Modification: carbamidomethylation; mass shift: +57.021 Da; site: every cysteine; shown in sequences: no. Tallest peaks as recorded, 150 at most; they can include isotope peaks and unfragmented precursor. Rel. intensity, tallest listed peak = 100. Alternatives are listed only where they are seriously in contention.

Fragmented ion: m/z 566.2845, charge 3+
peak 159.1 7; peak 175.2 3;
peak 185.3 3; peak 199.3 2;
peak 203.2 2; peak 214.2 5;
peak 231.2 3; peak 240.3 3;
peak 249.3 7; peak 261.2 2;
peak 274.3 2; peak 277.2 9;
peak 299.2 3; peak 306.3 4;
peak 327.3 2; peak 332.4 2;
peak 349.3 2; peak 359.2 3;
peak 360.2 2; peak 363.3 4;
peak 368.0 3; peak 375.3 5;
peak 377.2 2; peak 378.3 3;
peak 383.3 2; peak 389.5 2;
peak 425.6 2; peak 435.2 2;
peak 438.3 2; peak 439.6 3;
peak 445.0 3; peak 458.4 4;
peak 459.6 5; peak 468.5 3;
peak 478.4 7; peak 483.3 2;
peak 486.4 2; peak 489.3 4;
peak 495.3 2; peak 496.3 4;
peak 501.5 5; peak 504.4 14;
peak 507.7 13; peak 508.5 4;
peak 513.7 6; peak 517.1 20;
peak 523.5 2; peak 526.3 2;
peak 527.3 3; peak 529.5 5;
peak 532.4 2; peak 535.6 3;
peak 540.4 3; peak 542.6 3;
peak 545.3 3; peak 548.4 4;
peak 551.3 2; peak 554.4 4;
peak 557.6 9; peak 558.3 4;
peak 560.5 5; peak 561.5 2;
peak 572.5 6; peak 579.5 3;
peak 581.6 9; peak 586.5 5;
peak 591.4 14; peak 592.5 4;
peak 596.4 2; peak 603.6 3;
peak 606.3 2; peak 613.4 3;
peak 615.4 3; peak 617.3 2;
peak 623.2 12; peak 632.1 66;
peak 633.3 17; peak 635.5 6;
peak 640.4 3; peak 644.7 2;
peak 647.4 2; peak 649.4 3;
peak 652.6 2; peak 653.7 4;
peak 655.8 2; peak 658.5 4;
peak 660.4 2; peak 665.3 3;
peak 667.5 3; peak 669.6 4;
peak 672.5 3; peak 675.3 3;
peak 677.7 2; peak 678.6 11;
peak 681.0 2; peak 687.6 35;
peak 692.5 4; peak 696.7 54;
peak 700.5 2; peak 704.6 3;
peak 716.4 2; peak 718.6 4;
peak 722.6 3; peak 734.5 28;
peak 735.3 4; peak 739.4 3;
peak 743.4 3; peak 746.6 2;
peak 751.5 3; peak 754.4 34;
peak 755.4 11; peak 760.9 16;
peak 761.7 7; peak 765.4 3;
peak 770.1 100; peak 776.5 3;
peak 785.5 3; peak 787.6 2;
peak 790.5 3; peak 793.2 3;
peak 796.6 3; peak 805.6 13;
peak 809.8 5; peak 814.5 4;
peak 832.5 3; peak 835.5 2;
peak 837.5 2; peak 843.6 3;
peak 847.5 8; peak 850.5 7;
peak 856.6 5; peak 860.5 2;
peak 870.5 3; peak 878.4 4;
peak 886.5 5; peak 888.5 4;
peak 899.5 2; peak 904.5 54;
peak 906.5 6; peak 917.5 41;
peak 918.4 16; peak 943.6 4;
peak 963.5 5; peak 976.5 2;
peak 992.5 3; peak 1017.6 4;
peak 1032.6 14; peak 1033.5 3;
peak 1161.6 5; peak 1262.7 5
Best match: SAFQ(+0.98)TEKGLTEETVR (98%)
Chemical formula: C72H117N19O28
Calculated monoisotopic mass: 1695.8315 Da
Error: +0.1 ppm
Matched intensity: 48%
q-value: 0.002
Measured neutral mass: 1695.832 Da
Order not fixed by the main ion series: T10-E11
Assignments: {"159.1": "b2", "175.2": "y1", "274.3": "y2", "306.3": "b3", "375.3": "y3", "435.2": "b4", "504.4": "y4", "507.7": "y13-H2O+++ or y9-H2O++", "517.1": "y9++", "581.6": "y10++", "632.1": "y11++", "665.3": "b6", "687.6": "y12-H2O++", "696.7": "y12++", "716.4": "y6-H2O", "734.5": "y6", "735.3": "y6 13C", "760.9": "y13-H2O++", "770.1": "y13++", "805.6": "y14++", "847.5": "y7", "850.5": "b8", "904.5": "y8", "963.5": "b9", "1032.6": "y9", "1033.5": "y9 13C", "1161.6": "y10", "1262.7": "y11"}

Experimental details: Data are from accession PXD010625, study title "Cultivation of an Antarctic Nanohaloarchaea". Recorded for this sample: run type: fraction series; organism: Candidatus Nanohaloarchaeum antarcticus with Halorubrum lacusprofundi (enrichment co-culture); material: cells (whole cell protein extract); extract: SDS-PAGE gel slice, in-gel trypsin digest; fraction: gel slice 52-95 kDa. The peptides result from digestion with trypsin. Source instrument: Orbitrap Fusion Lumos. The fragment scans are low resolution (about ±0.5 m/z).